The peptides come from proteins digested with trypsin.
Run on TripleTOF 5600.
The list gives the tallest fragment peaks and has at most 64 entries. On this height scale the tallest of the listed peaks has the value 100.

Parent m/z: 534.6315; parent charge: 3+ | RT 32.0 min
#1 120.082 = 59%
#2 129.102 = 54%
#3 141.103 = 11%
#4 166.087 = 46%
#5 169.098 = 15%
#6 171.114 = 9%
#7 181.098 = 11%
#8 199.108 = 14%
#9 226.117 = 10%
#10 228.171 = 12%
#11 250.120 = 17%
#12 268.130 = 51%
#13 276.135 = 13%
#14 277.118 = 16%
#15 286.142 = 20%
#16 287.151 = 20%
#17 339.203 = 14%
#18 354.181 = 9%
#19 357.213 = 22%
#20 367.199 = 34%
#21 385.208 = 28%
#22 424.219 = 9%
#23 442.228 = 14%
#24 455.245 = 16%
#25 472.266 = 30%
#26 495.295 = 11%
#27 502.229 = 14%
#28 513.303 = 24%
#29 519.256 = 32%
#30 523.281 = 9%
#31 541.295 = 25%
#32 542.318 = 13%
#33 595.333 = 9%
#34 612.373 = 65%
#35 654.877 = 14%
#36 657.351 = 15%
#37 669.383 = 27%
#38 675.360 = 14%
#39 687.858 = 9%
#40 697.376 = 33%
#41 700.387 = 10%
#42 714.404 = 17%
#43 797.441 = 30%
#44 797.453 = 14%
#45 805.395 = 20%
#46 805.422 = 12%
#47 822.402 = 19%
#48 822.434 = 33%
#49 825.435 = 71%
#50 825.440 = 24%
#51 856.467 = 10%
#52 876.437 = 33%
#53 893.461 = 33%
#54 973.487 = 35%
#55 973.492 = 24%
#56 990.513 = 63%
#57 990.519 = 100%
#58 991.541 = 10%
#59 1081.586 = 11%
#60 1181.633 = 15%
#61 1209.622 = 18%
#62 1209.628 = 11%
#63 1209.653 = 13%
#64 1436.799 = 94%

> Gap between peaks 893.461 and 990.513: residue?
Between the peaks lies a gap of 97.052, matching proline (P), for which the residue mass is 97.053.

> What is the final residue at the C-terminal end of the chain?
F, that is, phenylalanine.

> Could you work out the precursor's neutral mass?
1600.873 Da = 3 × (m/z − 1.00728).

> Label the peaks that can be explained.
Imm-F 120.08; PA-CO internal 141.10; y1 166.09; PA internal 169.10; PT-CO internal 171.11; PT-H2O internal 181.10; PT internal 199.11; PGA internal 226.12; b2 228.17; PTS-H2O internal 268.13; y2-H2O 276.14; y2-NH3 277.12; PTS internal 286.14; PTSV internal 385.21; PAFR internal 472.27; b5-H2O 495.30; y5-NH3 502.23; b5 513.30; y5 519.26; b10 2+ 542.32; b6 612.37; b13 2+ 654.88; y6 675.36; y13 2+ 687.86; y7-NH3 805.40; y7 822.43; y8-NH3 876.44; y8 893.46; y9-NH3 973.49; y9 990.51; b14 1436.80

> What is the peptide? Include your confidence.
VKPTSVPAFRPGAQF
Match confidence: 0.99
Next best: none in contention

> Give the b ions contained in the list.
b2, b5, b6, b10, b13 and b14.